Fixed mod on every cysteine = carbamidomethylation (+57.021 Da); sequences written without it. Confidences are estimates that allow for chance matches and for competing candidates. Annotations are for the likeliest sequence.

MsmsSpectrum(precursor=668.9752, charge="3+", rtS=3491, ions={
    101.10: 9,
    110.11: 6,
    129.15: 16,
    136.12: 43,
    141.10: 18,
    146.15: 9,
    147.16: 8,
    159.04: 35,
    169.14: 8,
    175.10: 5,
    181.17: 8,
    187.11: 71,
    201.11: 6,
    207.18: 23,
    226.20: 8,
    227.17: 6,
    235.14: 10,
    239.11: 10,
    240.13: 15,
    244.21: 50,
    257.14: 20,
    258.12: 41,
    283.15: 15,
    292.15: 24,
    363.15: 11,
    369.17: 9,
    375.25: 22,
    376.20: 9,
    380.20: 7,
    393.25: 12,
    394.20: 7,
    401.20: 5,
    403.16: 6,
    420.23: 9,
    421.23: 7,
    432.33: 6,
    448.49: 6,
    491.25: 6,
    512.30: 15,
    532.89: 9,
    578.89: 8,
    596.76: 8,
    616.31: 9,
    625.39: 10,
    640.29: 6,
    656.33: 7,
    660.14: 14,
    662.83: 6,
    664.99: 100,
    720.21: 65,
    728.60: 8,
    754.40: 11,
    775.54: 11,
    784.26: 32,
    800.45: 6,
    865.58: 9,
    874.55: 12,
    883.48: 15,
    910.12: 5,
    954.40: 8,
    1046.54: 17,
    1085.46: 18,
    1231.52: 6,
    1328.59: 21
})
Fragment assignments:
- y1 +K, 147.16
- y2 +P, 244.21
- y3 +M, 375.25
- y4 +H, 512.30
- y5 +I, 625.39
- y6 +E, 754.40
- y7 +E, 883.48
- y8 +Y, 1046.54
- y10 +GQ, 1231.52
- y10++, 616.31
- y11 +P, 1328.59
- y11++, 664.99
- y14++ +YQQ, 874.55
- y15++ +A, 910.12
- b2 +GE, 187.11
- b3 +A, 258.12
- b4 +Y, 421.23
- y1-H2O, 129.15
- y2-H2O, 226.20
- y9-H2O++, 578.89
- b2-H2O, 169.14
- b3-H2O, 240.13
- b4-H2O, 403.16
- a2, 159.04
- a4, 393.25
- y14-H2O++ or y7-H2O, 865.58
- H immonium, 110.11
- Y immonium, 136.12
Match: GEAYQQPGQYEEIHMPK 0.99
Chemical formula: C88H129N23O29S | Monoisotopic mass: 2003.9047 Da | Precursor mass error: -0.5 ppm | Intensity explained: 58% | Observed mass: 2003.904 Da | Order taken from the database: G1-E2, G8-Q9

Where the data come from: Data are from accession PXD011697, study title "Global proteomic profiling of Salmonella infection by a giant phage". Conditions of this sample: organism: Salmonella enterica serovar Typhimurium; material: cells; medium: M9CA medium with glucose. The protease here was trypsin. The instrument was Orbitrap Fusion Lumos. Fragment m/z values are accurate only to about 0.5.